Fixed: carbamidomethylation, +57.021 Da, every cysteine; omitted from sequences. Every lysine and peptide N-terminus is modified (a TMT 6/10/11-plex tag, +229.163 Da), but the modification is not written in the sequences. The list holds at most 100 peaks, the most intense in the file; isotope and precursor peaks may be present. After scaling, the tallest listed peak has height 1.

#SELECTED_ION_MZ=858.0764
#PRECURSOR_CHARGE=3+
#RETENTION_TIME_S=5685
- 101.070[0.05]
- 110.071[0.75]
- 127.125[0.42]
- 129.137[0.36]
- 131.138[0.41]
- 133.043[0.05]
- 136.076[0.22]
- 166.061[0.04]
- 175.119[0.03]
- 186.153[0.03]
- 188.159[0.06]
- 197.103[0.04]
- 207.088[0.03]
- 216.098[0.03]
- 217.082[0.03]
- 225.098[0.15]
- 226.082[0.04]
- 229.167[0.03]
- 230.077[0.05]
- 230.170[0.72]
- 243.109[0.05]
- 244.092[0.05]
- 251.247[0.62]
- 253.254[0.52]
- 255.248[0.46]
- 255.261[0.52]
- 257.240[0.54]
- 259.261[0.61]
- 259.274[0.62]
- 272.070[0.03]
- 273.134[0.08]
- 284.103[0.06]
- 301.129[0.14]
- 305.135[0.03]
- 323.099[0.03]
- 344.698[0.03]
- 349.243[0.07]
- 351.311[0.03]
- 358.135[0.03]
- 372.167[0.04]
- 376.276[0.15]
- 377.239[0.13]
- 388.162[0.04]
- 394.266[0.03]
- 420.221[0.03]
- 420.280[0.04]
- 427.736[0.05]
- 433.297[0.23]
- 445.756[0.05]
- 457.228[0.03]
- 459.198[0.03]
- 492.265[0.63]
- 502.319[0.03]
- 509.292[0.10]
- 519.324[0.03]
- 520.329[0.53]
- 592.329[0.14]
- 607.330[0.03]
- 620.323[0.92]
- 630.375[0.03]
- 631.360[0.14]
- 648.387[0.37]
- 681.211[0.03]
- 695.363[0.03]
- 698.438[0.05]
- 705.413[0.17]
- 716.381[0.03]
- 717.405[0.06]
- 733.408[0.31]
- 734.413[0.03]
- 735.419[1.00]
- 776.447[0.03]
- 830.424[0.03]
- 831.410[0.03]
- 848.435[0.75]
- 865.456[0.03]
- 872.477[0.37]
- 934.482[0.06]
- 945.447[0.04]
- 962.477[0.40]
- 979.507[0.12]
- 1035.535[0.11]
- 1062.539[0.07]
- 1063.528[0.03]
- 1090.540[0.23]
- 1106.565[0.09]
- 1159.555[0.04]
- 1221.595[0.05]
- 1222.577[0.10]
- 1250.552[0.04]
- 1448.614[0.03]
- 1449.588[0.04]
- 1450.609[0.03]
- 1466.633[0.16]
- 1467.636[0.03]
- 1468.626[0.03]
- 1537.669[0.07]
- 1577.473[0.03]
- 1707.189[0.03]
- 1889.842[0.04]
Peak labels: 376.276: y(1) +K | 433.297: y(2) +G | 520.329: y(3) +S | 648.387: y(4) +Q | 735.419: y(5) +S | 872.477: y(6) +H | 1035.535: y(7) +Y | 1221.595: y(9) +N[Deamidated]A | 377.239: b(1) +F | 492.265: b(2) +D | 620.323: b(3) +Q | 733.408: b(4) +I | 848.435: b(5) +D | 962.477: b(6) +N | 1090.540: b(7) +Q | 1466.633: b(10) +CTN[Deamidated] | 1537.669: b(11) +A | 502.319: y(3)-H2O | 630.375: y(4)-H2O | 631.360: y(4)-NH3 | 717.405: y(5)-H2O | 427.736: y(6)-H2O++ | 716.381: b(4)-NH3 | 830.424: b(5)-H2O | 831.410: b(5)-NH3 | 945.447: b(6)-NH3 | 349.243: a(1) | 592.329: a(3) | 705.413: a(4) | 934.482: a(6) | 1062.539: a(7) | 197.103: int. HS-CO | 207.088: int. HS-H2O | 216.098: int. SQ | 217.082: int. TN[Deamidated] | 225.098: int. HS | 230.077: int. DN | 243.109: int. NQ | 244.092: int. DQ | 273.134: int. YH-CO | 301.129: int. YH | 358.135: int. DNQ | 372.167: int. AYH | 388.162: int. YHS | 459.198: int. AYHS | 101.070: immonium Q | 110.071: immonium H | 133.043: immonium C(cam) | 136.076: immonium Y | 230.170: cleaved tag | 127.125: tag reporter | 129.137: tag reporter | 131.138: tag reporter | 734.413: b(4) 13C | 1467.636: b(10) 13C
Suggested sequence: FDQIDNQCTN[Deamidated]AYHSQSGK
How sure: 99%
Not ruled out: none close
Monoisotopic mass: 2571.2066 Da
Bond coverage: 16 of 17
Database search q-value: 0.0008
Protein: Uncharacterized protein (MGAL_10B060635, A0A8B6GB76)
Taxon: Mytilus galloprovincialis
Measured neutral mass: 2571.207 Da
Order taken from the database: C8-T9

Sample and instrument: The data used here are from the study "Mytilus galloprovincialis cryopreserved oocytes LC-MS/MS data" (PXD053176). This one is from Mytilus galloprovincialis. Digestion of the proteins employed trypsin. Data were collected on LTQ Orbitrap Elite.